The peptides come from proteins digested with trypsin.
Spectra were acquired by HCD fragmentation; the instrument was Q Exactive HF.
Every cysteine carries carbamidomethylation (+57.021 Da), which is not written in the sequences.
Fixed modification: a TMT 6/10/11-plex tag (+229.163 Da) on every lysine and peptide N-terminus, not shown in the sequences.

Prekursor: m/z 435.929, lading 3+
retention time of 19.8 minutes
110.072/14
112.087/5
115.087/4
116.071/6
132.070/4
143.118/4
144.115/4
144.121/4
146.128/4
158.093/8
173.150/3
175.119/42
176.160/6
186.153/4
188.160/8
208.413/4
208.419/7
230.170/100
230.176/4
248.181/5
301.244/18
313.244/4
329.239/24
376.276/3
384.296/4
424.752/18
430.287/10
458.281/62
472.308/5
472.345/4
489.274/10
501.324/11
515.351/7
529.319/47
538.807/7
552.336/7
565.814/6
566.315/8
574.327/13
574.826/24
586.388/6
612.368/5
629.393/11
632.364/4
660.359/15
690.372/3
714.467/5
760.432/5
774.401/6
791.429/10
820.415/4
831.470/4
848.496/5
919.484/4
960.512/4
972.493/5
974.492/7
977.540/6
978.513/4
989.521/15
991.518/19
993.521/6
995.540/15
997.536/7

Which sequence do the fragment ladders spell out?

Taking the precursor at m/z 435.929 with its charge of 3+, we get a neutral mass of 1304.765 Da.

The y ions, taken from the C-terminus, build up from water plus a proton (19.018):
y1 175.119: +156.101 = R
y 848.496: +673.377 = residues not identified by this step
y 977.540: +129.044 = E
Going from the last y ion to the whole peptide (MH+): 328.23 = V with the terminal +229.16

The b series goes from the N-terminus, and its starting value is a proton (1.007):
b1 329.239: +328.232 = V with the terminal +229.16
b2 458.281: +129.042 = E
b3 529.319: +71.038 = A
b4 660.359: +131.040 = M
b5 774.401: +114.042 = N
Going from the last b ion to the whole peptide (MH+ minus water): 513.36 = maybe K(+229.16) + R; order not shown

Between the cleavages of b 774.401 and y 175.119, by the precursor mass: 357.26 = K(+229.16)

Matched peptide: VEAMNKR. Calculated mass: 1304.764 Da.

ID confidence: 0.99
Peak annotations: 230.170: cleaved tag, 458.281: b2, 529.319: b3, 175.119: y1, 329.239: b1, 424.752: y5++, 301.244: a1, 660.359: b4, 501.324: a3, 629.393: y3-NH3, 430.287: a2, 489.274: y6++, 158.093: y1-NH3, 515.351: y2-NH3, 977.540: y6, 774.401: b5, 112.087: imm. R-NH3, 472.308: NK internal, 848.496: y5, 760.432: y4-NH3, 960.512: y6-NH3, 831.470: y5-NH3, 632.364: a4